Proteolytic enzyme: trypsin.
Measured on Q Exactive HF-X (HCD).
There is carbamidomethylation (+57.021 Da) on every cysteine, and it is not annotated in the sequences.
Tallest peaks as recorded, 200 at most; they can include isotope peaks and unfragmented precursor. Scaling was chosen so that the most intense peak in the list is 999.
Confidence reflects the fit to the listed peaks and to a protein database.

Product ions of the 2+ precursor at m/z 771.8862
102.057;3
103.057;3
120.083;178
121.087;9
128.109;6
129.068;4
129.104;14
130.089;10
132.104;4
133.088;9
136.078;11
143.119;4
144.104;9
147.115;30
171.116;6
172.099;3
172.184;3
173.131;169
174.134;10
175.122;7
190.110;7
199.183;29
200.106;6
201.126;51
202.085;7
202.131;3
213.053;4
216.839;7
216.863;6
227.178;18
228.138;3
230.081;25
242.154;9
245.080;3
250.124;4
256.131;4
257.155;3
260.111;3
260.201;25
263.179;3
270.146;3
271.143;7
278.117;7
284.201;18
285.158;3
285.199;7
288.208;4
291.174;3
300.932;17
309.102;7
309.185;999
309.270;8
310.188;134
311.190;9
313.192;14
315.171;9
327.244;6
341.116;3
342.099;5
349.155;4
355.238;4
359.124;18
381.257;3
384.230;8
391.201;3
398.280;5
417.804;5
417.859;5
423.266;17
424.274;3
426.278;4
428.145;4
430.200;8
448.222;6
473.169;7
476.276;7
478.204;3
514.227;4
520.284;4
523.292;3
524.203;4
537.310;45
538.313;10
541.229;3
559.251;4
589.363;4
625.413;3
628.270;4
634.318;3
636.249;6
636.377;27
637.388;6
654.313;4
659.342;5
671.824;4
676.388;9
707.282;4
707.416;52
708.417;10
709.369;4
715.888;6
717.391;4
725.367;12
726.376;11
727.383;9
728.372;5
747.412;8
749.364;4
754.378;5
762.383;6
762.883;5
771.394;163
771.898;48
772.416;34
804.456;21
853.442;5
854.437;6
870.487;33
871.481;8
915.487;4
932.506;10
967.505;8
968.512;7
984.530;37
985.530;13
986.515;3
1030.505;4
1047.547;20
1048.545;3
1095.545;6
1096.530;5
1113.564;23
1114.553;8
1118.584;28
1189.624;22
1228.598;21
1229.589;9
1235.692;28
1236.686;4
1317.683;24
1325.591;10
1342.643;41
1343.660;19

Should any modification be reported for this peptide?
Modifications to report: none.

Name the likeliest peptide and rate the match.
SINDENYAVNYLK
Reliability: firm

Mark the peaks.
ion	m/z
E immonium	102.06
y_1-H2O	129.10
y_1-NH3	130.09
Y immonium	136.08
y_1	147.12
a_2	173.13
a_2+i	174.13
b_2	201.13
b_2+i	202.13
y_2	260.20
internal-AVN	285.16
b_3	315.17
internal-NDE-H2O	341.12
internal-NYA	349.16
internal-NDE	359.12
internal-NYL	391.20
y_3	423.27
b_4	430.20
internal-NYAV	448.22
internal-NDEN	473.17
y_4-NH3	520.28
y_4	537.31
y_4+i	538.31
b_5-H2O	541.23
y_5	636.38
y_11^2	671.82
y_6	707.42
y_6+i	708.42
y_12^2	728.37
y_7	870.49
y_8-NH3	967.51
y_8-NH3+i	968.51
y_8	984.53
y_8+i	985.53
y_9	1113.56
y_10	1228.60
y_11	1342.64
Probably mixed in: ILGAAADQGASLSEIK (2+, m/z 772.43): b_2 227.18, b_3 284.20, b_4 355.24, b_5 426.28, y_4 476.28, y_5 589.36, y_8 804.46, y_10 1047.55, y_11 1118.58, y_12 1189.62, y_14 1317.68